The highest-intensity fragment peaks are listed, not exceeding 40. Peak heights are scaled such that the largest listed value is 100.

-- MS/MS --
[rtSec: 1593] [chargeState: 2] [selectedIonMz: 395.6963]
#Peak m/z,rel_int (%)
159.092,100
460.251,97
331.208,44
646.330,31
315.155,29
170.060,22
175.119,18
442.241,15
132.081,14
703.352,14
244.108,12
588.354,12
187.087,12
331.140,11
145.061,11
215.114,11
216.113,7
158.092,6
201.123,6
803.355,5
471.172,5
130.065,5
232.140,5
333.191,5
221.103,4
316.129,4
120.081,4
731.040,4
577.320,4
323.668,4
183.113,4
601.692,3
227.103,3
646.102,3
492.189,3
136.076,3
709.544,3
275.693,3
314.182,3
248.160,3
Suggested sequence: SGWEVGR
Conf.: 99%
Chemical formula: C34H51N11O11
Calculated mass: 789.3770 Da
Backbone bonds with an ion: 6 of 6
From protein: Glutamate synthase (THSYN_03800, A0A2K8U3L2)
Measured neutral mass: 789.378 Da
Order not fixed by the main ion series: none
Fragment ions: 145.061: b2; 158.092: y1-NH3; 159.092: imm. W; 175.119: y1; 215.114: y2-NH3; 216.113: int. GW-CO; 232.140: y2; 244.108: int. GW; 314.182: y3-NH3; 315.155: y5-NH3^2; 316.129: int. WE; 323.668: y5^2; 331.140: b3; 331.208: y3; 442.241: y4-H2O; 460.251: y4; 646.330: y5; 703.352: y6

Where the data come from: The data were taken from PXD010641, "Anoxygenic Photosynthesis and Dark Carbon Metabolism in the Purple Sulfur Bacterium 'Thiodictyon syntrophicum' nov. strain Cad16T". The specimen is from Candidatus Thiodictyon syntrophicum str. Cad16. Sample details: strain: Cad16T; genome: GCA_002813775.1; material: cells from in situ dialysis bag culture; medium: autotrophic Pfennig's medium II; setting: Lake Cadagno chemocline, in situ. Digest: trypsin. Fragmentation by HCD; spectra measured on Q Exactive.